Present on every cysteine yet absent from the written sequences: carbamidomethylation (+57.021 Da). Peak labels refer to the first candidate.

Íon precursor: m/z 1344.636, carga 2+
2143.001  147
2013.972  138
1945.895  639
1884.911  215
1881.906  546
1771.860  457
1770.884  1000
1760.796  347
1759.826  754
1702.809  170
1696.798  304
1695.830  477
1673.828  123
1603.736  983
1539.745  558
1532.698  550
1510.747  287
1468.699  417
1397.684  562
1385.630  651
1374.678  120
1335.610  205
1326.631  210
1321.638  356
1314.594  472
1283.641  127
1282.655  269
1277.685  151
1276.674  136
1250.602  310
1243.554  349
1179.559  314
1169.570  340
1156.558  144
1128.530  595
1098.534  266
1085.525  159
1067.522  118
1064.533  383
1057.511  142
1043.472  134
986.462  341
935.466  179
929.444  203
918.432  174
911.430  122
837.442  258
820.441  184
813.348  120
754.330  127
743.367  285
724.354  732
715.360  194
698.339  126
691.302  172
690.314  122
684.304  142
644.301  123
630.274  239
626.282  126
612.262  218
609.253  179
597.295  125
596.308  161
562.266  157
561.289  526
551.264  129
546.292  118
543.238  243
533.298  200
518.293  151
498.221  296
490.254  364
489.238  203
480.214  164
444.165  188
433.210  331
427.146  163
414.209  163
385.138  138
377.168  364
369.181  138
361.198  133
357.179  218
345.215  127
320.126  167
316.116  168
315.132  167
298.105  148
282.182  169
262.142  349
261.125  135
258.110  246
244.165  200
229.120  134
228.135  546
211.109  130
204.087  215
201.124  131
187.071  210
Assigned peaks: 262.14 [y2+] | 377.17 [y3+] | 490.25 [y4+] | 561.29 [y5+] | 724.35 [y6+] | 837.44 [y7+] | 1128.53 [y10+] | 1243.55 [y11+] | 1314.59 [y12+] | 1385.63 [y13+] | 1532.70 [y14+] | 1603.74 [y15+] | 1702.81 [y16+] | 1759.83 [y17+] | 1945.90 [y18+] | 228.14 [b2+] | 357.18 [b3+] | 543.24 [b5+] | 630.27 [b6+] | 743.37 [b7+] | 929.44 [b8+] | 986.46 [b9+] | 1085.53 [b10+] | 1156.56 [b11+] | 1374.68 [b13+] | 1064.53 [y10-CH4SO+] | 1179.56 [y11-CH4SO+] | 1250.60 [y12-CH4SO+] | 1321.64 [y13-CH4SO+] | 684.30 [y13-H2O++] | 1468.70 [y14-CH4SO+] | 1539.75 [y15-CH4SO+] | 1695.83 [y17-CH4SO+] | 1881.91 [y18-CH4SO+] | 211.11 [b2-NH3+] | 612.26 [b6-H2O+] | 911.43 [b8-H2O+] | 1067.52 [b10-H2O+] | 715.36 [a7+] | 187.07 [internal EG] | 201.12 [internal SI] | 229.12 [internal LD] | 258.11 [internal QE] | 261.13 [internal M(+15.99)I] | 298.11 [internal EGE-H2O] | 315.13 [internal QEG] | 316.12 [internal EGE]
Peptide candidates:
- VQEGESIWGVAFAADGSM(+15.99)IYALDDK 0.99
Formula: C119H178N28O41S
Calculated monoisotopic mass: 2687.2425 Da
Explained intensity: 59%
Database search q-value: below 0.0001
Taxon: Bombyx mori
Precursor neutral mass: 2687.257 Da

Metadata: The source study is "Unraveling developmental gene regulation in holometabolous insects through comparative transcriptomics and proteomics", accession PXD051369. Biological source: Bombyx mori. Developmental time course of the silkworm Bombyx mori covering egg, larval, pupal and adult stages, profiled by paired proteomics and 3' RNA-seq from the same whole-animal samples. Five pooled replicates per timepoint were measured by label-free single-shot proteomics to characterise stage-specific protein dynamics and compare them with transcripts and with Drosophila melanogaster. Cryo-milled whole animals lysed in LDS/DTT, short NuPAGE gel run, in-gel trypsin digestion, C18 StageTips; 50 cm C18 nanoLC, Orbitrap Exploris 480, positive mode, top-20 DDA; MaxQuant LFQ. Recorded for this sample: material: whole animal; time: pupa, day 3 post-pupation; stage: pupa. The protease used was trypsin. How were the spectra acquired? On Orbitrap Exploris 480, using HCD.